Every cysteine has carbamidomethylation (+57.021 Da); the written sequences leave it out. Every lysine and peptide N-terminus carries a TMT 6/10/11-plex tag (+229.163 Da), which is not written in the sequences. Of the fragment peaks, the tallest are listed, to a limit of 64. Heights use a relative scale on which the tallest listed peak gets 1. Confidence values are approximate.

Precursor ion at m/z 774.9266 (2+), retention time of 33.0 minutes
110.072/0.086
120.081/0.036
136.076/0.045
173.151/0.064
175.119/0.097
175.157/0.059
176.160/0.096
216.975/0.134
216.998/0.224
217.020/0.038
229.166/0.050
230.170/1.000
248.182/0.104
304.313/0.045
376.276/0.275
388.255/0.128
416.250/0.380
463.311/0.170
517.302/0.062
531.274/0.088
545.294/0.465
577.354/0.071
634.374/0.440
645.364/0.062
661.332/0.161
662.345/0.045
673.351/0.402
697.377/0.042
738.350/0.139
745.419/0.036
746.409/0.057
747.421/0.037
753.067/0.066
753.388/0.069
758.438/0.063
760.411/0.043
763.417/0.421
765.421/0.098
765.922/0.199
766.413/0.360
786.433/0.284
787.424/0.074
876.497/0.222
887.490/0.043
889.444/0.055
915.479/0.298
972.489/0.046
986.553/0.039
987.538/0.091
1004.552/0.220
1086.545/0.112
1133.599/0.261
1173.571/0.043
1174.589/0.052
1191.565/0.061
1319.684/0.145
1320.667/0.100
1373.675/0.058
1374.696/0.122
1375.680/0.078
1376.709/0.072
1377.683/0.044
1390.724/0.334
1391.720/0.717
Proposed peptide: WEQIEGNSK (confidence 0.99)
Molecular formula: C63[13C]8H111N15[15N]2O21
Explained intensity: 61%
Bond coverage: 8 of 8
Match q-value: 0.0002
Observed mass: 1547.839 Da
Order not shown by the fragments: none
Ion assignments:
mz,ion
230.170,whole tag
376.276,y1
388.255,a1
416.250,b1
463.311,y2
517.302,a2
545.294,b2
577.354,y3
634.374,y4
645.364,a3
673.351,b3
758.438,a4
763.417,y5
765.922,p-H2O++
766.413,p-NH3++
786.433,b4
876.497,y6
915.479,b5
972.489,b6
986.553,y7-H2O
987.538,y7-NH3
1004.552,y7
1086.545,b7
1133.599,y8
1173.571,b8

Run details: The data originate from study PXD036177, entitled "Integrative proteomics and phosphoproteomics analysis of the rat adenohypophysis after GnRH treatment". In terms of species, the sample is from Rattus norvegicus. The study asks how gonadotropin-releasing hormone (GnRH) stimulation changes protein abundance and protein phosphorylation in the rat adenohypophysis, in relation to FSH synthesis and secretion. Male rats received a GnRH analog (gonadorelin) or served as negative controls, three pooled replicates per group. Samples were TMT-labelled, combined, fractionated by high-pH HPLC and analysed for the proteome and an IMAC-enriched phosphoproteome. Sample conditions: material: adenohypophysis; multiplexed conditions: negative control and GnRH (gonadorelin) treated. Cleaved with trypsin. The instrument in this experiment was Q Exactive HF; ions were fragmented by HCD.